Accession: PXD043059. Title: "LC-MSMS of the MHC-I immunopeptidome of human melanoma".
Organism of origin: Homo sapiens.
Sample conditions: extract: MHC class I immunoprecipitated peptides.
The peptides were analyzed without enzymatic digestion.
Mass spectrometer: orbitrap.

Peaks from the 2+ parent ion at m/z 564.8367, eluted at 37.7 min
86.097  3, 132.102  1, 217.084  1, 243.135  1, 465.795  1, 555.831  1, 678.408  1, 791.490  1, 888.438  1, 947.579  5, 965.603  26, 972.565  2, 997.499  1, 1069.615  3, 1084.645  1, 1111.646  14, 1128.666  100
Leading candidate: RTAHVILRY
ID confidence: high
Mods: none
Precursor mass error: +2.2 ppm
Bond coverage: 4 of 8
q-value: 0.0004
Order not fixed by the main ion series: T2-I6
Fragment annotation: imm(L/I) at 86.097, parent-H2O²⁺ at 555.831, b6 at 678.408, b7 at 791.490, b8 at 947.579, y8 at 972.565, parent at 1128.666